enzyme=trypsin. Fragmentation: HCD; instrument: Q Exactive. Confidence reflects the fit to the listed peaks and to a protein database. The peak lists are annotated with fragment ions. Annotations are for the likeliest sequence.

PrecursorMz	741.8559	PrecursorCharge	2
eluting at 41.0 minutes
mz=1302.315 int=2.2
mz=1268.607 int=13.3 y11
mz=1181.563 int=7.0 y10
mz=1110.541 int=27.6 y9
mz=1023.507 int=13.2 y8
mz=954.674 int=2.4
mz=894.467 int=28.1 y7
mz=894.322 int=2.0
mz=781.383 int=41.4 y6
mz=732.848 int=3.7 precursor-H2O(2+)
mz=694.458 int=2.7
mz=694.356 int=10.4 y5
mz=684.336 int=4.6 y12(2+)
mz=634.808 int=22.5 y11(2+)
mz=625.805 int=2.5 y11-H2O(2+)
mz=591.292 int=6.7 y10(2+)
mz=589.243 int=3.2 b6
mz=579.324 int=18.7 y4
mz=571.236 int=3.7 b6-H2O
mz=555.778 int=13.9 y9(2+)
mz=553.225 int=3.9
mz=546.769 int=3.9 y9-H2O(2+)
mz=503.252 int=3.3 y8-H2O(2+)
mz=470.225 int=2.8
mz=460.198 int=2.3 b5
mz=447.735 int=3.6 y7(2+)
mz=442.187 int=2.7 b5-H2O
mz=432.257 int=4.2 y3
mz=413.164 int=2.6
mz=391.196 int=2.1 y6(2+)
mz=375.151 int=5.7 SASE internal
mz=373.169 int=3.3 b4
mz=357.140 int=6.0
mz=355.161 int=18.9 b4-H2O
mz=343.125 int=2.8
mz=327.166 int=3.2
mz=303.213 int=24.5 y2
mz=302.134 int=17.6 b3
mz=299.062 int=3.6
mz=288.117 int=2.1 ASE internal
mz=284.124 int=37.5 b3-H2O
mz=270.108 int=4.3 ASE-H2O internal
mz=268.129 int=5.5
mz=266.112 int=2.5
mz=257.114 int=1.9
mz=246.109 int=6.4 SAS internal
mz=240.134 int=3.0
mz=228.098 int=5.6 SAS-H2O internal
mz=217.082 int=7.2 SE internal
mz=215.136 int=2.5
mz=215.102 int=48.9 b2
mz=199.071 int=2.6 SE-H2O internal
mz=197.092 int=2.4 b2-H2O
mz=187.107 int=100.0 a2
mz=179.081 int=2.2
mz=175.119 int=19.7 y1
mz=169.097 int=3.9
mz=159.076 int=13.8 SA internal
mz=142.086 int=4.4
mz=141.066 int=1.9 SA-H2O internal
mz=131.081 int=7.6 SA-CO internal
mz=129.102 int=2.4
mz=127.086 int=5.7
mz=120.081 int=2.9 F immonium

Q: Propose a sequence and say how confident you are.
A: DVSASEISDFEKR
Assignment confidence: 0.99

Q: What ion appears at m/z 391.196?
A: m/z 391.196, ion y6(2+), the last 6 residues (SDFEKR), charge 2+.